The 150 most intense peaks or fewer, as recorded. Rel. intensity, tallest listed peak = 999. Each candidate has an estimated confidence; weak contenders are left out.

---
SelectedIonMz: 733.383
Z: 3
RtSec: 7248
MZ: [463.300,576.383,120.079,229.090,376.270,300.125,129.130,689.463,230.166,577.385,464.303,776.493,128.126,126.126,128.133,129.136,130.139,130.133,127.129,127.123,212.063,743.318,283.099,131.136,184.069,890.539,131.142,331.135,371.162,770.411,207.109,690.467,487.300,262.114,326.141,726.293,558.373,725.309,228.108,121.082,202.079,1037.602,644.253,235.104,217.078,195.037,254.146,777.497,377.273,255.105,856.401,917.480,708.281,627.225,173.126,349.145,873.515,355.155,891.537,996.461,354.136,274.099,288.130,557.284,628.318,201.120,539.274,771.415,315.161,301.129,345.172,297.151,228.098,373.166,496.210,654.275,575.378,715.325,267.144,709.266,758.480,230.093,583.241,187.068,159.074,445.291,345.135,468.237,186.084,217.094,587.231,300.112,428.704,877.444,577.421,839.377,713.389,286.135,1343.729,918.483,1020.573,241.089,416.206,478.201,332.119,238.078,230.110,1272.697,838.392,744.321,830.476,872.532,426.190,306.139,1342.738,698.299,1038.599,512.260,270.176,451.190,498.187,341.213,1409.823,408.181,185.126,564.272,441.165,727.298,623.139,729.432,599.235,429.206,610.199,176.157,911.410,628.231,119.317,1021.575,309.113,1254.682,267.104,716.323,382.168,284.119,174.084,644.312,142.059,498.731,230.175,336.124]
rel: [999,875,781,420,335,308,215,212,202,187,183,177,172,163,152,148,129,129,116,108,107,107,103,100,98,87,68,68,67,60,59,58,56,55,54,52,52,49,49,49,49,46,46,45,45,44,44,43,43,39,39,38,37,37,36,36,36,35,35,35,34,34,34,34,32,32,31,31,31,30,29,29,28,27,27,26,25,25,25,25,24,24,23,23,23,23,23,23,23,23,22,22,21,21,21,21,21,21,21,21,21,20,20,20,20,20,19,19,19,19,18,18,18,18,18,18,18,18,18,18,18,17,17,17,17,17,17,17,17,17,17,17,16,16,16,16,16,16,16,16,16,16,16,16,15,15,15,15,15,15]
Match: NNAASEGVLASFFNSLLSK[TMT6plex]
ID confidence: 99%
Other candidates: none
Modifications: a TMT 6/10/11-plex tag on K19
Intensity explained: 86%
Protein match: Cytoplasmic dynein 1 light intermediate chain 2 (Dync1li2, Q6PDL0)
Protein positions: 421-439
Species: Mus musculus
Marked peaks: 120.079 [immonium F]; 121.082 [immonium F 13C]; 126.126 [reporter ion]; 127.123 [reporter ion]; 127.129 [reporter ion]; 128.126 [reporter ion]; 128.133 [reporter ion]; 129.130 [reporter ion]; 129.136 [reporter ion]; 130.133 [reporter ion]; 130.139 [reporter ion]; 131.136 [reporter ion]; 131.142 [reporter ion]; 159.074 [int(AS)]; 173.126 [int(SL-CO)]; 174.084 [int(NS-CO)]; 184.069 [int(NS-H2O)]; 185.126 [int(LA)]; 186.084 [int(NA)]; 187.068 [int(EG)]; 201.120 [int(SL)]; 202.079 [int(NS)]; 207.109 [int(SF-CO)]; 212.063 [b2-NH3+]; 217.078 [int(SE)]; 217.094 [int(SF-H2O)]; 229.090 [b2+]; 230.093 [b2+ 13C]; 230.110 [int(AAS)]; 230.166 [cleaved tag]; 235.104 [int(SF)]; 262.114 [int(FN)]; 270.176 [int(GVL)]; 274.099 [int(SEG)]; 283.099 [b3-NH3+]; 286.135 [int(EGV)]; 288.130 [int(ASF-H2O)]; 297.151 [int(NSL-H2O)]; 300.125 [b3+]; 301.129 [b3+ 13C]; 306.139 [int(ASF)]; 315.161 [int(NSL)]; 331.135 [int(FNS-H2O)]; 341.213 [int(GVLA)]; 345.135 [int(ASEG)]; 349.145 [int(FNS)]; 354.136 [b4-NH3+]; 371.162 [b4+]; 373.166 [int(SEGV)]; 376.270 [y1+]; 377.273 [y1+ 13C]; 382.168 [int(SFF)]; 441.165 [b5-NH3+]; 445.291 [y2-H2O+]; 463.300 [y2+]; 464.303 [y2+ 13C]; 496.210 [int(SFFN)]; 558.373 [y3-H2O+]; 576.383 [y3+]; 577.385 [y3+ 13C]; 587.231 [b6+]; 627.225 [b7-NH3+]; 628.231 [b7-NH3+ 13C]; 644.253 [b7+]; 689.463 [y4+]; 690.467 [y4+ 13C]; 715.325 [a8+]; 716.323 [a8+ 13C]; 725.309 [b8-H2O+]; 726.293 [b8-NH3+]; 727.298 [b8-NH3+ 13C]; 743.318 [b8+]; 744.321 [b8+ 13C]; 758.480 [y5-H2O+]; 776.493 [y5+]; 777.497 [y5+ 13C]; 838.392 [b9-H2O+]; 839.377 [b9-NH3+]; 856.401 [b9+]; 872.532 [y6-H2O+]; 873.515 [y6-NH3+]; 890.539 [y6+]; 891.537 [y6+ 13C]; 996.461 [b11-H2O+]; 1020.573 [y7-NH3+]; 1021.575 [y7-NH3+ 13C]; 1037.602 [y7+]; 1038.599 [y7+ 13C]; 1254.682 [y9-NH3+]; 1342.738 [y10+]; 1343.729 [y10+ 13C]

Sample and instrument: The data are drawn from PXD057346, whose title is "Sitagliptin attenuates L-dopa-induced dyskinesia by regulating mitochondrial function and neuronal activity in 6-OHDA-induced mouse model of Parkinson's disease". Source organism: Mus musculus. Recorded for this sample: run type: fraction series; material: striatum; mixed conditions: vehicle + L-dopa and sitagliptin + L-dopa; fraction: fraction 03. Digestion of the proteins employed trypsin. Run on Orbitrap Exploris 240, fragmented with HCD.